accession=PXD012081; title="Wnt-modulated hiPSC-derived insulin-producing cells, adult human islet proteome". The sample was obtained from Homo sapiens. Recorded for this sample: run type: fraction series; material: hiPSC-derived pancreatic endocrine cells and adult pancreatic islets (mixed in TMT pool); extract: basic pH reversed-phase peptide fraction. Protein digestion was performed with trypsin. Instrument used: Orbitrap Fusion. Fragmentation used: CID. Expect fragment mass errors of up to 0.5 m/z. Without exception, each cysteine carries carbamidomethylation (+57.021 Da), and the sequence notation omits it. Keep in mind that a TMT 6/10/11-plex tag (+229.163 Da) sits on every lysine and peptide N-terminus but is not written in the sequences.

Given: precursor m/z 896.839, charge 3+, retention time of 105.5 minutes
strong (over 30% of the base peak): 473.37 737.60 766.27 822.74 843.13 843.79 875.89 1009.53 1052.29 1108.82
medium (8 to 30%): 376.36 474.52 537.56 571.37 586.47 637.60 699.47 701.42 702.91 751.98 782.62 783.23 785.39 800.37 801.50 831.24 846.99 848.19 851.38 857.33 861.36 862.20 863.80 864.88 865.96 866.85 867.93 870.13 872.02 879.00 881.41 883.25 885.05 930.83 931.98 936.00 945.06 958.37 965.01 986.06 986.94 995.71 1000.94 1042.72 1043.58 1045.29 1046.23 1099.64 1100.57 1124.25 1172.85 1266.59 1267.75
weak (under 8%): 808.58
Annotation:
ion	m/z
y17++ or b17++	1108.82
y2 or b2	473.37
b16++	1052.29
b11++	822.74
b9++	737.60
b10++	766.27
b12++ or y15++	865.96
b5++	537.56
b15++	995.71
b14++	945.06
b7++	637.60
y3	586.47
y1	376.36
b17-H2O++ or y17-H2O++	1099.64
y4	699.47
y18++	1172.85
y14++	808.58
Sequence: DQQKDAEAEGLSGTTLLPK
Chance of being right: 0.99
Calculated monoisotopic mass: 2687.4950 Da
Backbone bonds with an ion: 10 of 18
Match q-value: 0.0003
Source protein: Prenylated Rab acceptor protein 1 (RABAC1, Q9UI14)
Protein positions: 6-24
Species: Homo sapiens
Residues whose order the peaks leave open: Q2-D5, A6-E7, A8-E9, S12-T14, L17-P18